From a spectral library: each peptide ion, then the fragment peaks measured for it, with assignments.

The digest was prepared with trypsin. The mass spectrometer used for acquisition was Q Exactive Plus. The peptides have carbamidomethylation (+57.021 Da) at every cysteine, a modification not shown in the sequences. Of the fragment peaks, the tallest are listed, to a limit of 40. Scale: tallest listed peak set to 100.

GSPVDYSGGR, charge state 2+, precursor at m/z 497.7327
69.0454,4
70.0657,84 = immonium P
72.0814,16 = immonium V
74.0607,3
84.0449,6
84.0812,7
86.0969,8
99.0556,6
101.0712,4
110.0715,4
117.0660,8 = a2
129.1022,8
145.0605,8 = b2
147.1123,3
167.0816,4
169.1333,67 = int(PV-CO)
173.1283,7
175.1189,6 = y1
197.1283,28 = int(PV)
224.1027,10 = b3-H2O
242.1136,3 = b3
262.1508,6
289.1621,6 = y3
312.1542,17 = int(PVD)
313.1866,3
376.1930,18 = y4
398.1843,10
425.7058,77 = y8^2
438.2015,5 = b5-H2O
487.7414,3
488.2402,5
488.7343,7
504.2763,3
539.2557,36 = y5
654.2833,100 = y6
698.3112,3
733.3796,4
753.3512,32 = y7
795.3624,6
850.4028,12 = y8
P(correct): 0.99